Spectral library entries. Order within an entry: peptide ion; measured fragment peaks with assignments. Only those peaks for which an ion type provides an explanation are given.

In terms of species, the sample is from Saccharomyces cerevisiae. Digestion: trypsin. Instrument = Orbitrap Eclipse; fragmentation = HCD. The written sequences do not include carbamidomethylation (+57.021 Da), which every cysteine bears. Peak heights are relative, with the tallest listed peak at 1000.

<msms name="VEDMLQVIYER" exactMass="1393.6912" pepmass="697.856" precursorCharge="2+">
<mz>136.076 175.119 201.124 219.081 229.119 242.151 245.077 247.076 341.220 344.146 360.159 376.118 467.226 475.188 489.202 580.310 679.378 807.437 920.520 1051.561 1166.587 1295.631 1296.637</mz>
<RelativeIntensity>146 385 466 98 288 67 103 71 105 773 76 116 389 112 82 414 559 1000 581 249 793 127 155</RelativeIntensity>
<assignment>"imm Y" "y1" "a2" "internal-DM-CO" "b2" "internal-LQ" "internal-ED" "internal-DM" "internal-LQV" "b3" "internal-DML" "internal-EDM" "y3" "b4" "internal-EDML" "y4" "y5" "y6" "y7" "y8" "y9" "y10" "y10 M+1"</assignment>
</msms>
Match probability: 0.99

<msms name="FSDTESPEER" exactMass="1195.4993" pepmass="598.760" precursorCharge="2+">
<mz>120.081 175.120 207.113 235.108 304.162 332.125 350.134 530.258 617.290 746.332 847.379 944.390 962.406 1031.430 1049.437</mz>
<RelativeIntensity>1000 330 420 141 173 99 82 454 685 327 419 85 702 83 486</RelativeIntensity>
<assignment>"imm F" "y1" "a2" "b2" "y2" "b3-H2O" "b3" "y4" "y5" "y6" "y7" "y8-H2O" "y8" "y9-H2O" "y9"</assignment>
</msms>
Match probability: 0.99